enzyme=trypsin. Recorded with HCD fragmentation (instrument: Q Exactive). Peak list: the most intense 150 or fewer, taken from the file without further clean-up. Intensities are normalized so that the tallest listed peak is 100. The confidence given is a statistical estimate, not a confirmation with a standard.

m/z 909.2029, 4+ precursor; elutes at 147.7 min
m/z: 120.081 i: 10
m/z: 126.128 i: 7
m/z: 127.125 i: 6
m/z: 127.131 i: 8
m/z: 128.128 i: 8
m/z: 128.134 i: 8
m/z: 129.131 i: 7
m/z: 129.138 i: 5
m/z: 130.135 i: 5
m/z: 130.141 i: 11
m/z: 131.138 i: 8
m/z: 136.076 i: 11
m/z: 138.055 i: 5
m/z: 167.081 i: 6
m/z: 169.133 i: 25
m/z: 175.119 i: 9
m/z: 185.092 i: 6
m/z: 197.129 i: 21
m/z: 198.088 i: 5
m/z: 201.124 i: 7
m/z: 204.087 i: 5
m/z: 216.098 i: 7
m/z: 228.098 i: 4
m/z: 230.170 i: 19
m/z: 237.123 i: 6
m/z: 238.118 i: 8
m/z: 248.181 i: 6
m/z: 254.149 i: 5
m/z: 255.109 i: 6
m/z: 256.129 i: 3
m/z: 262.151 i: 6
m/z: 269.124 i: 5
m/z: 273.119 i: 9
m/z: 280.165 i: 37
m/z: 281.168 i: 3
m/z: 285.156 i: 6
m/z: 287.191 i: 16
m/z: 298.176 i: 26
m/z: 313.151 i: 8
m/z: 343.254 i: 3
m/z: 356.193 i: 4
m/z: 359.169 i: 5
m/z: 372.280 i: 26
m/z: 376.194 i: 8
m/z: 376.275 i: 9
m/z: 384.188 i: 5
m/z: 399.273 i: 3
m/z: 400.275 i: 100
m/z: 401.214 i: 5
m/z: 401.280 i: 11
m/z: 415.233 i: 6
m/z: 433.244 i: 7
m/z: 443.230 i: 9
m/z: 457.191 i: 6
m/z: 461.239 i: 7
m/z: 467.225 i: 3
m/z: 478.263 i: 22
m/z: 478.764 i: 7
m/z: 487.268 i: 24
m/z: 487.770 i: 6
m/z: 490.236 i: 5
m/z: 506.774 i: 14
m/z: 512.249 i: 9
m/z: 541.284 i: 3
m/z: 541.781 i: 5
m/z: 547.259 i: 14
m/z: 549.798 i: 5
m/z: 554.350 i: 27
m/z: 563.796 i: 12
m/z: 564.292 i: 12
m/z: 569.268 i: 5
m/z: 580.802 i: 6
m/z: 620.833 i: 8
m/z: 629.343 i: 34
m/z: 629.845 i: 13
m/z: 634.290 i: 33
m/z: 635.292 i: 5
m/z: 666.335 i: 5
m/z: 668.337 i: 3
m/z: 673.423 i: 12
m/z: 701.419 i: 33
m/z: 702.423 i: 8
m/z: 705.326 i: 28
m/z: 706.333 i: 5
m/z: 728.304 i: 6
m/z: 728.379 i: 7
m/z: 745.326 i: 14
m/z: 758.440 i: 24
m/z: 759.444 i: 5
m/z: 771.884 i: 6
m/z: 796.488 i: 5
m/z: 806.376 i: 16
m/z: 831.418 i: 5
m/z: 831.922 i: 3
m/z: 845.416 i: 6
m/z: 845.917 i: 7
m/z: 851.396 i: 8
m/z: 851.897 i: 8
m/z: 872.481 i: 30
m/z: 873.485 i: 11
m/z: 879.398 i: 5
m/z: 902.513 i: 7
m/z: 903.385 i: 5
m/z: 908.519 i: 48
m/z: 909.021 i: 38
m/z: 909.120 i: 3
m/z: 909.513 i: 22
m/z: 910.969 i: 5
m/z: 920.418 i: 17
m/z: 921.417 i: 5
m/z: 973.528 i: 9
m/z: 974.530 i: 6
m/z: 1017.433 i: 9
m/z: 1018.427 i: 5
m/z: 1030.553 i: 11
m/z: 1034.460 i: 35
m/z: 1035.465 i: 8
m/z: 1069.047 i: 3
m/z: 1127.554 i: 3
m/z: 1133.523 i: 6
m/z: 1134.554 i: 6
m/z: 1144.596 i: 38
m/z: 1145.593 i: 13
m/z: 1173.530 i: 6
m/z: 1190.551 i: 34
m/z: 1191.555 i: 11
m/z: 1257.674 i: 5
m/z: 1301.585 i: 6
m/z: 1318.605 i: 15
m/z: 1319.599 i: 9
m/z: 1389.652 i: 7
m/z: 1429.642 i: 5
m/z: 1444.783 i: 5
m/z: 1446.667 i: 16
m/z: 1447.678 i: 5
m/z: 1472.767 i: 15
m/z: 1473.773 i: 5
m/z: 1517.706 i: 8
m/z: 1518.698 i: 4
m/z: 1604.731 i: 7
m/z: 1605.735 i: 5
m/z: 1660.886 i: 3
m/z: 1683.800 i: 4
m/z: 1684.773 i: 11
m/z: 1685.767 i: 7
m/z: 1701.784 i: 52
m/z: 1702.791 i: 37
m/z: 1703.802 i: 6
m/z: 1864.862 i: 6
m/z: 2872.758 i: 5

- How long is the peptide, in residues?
  The peptide has 36 residues.

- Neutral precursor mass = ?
  3632.782 Da. Working: subtract the proton mass 1.00728 from the m/z, then multiply by 4.

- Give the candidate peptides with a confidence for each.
  [+229.1629]-GIPGFGNTGNISGAPVTYPSAGAQGVNNTASGNNSR (99%)

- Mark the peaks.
  y1+ at 175.119, y2+ at 262.151, y3+ at 376.194, y4+ at 490.236, y5+ at 547.259, y6+ at 634.290, y7+ at 705.326, y8+ at 806.376, y9+ at 920.418, y10+ at 1034.460, y11+ at 1133.523, y12+ at 1190.551, y13+ at 1318.605, y14+ at 1389.652, y15+ at 1446.667, y16+ at 1517.706, y17+ at 1604.731, y18+ at 1701.784, y18++ at 851.396, y19+ at 1864.862, b1+ at 287.191, b2+ at 400.275, b4+ at 554.350, b5+ at 701.419, b6+ at 758.440, b7+ at 872.481, b8+ at 973.528, b9+ at 1030.553, b10+ at 1144.596, b11+ at 1257.674, b14+ at 1472.767, y3-NH3+ at 359.169, y9-NH3+ at 903.385, y10-NH3+ at 1017.433, y12-NH3+ at 1173.530, y13-NH3+ at 1301.585, y15-NH3+ at 1429.642, y18-NH3+ at 1684.773, a2+ at 372.280, a5+ at 673.423, a14+ at 1444.783, int(PS-H2O) at 167.081, int(PV-CO) at 169.133, int(PS) at 185.092, int(PV) at 197.129, int(NT-H2O) at 198.088, int(IS) at 201.124, int(NT) at 216.098, int(PSA-H2O) at 238.118, int(GNT-H2O) at 255.109, int(PSA) at 256.129, int(GNT) at 273.119, int(PVT-H2O) at 280.165, int(GNI) at 285.156, int(PVT) at 298.176, int(SGAP) at 313.151, int(AQGV) at 356.193, int(PSAGA) at 384.188, int(IPGF) at 415.233, int(PVTY) at 461.239, int(PSAGAQ) at 512.249, immonium F at 120.081, immonium Y at 136.076, tag ion at 230.170, reporter ion at 126.128, reporter ion at 127.125, reporter ion at 127.131, reporter ion at 128.128, reporter ion at 128.134, reporter ion at 129.131, reporter ion at 129.138, reporter ion at 130.135, reporter ion at 130.141, reporter ion at 131.138, int(PVT-H2O) isotope at 281.168, b2+ isotope at 401.280, y6+ isotope at 635.292, b5+ isotope at 702.423, y7+ isotope at 706.333, b6+ isotope at 759.444, y18++ isotope at 851.897, b7+ isotope at 873.485, y9+ isotope at 921.417, b8+ isotope at 974.530, y10+ isotope at 1035.465, b10+ isotope at 1145.593, y12+ isotope at 1191.555, y13+ isotope at 1319.599, y15+ isotope at 1447.678, b14+ isotope at 1473.773, y16+ isotope at 1518.698, y17+ isotope at 1605.735, y18-NH3+ isotope at 1685.767, y18+ isotope at 1702.791, y18+ 2nd isotope at 1703.802

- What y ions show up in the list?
  y1, y2, y3, y4, y5, y6, y7, y8, y9, y10, y11, y12, y13, y14, y15, y16, y17, y18 and y19.

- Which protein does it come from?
  ATP-dependent RNA helicase DDX42 (DDX42, Q86XP3), residues 762 to 797.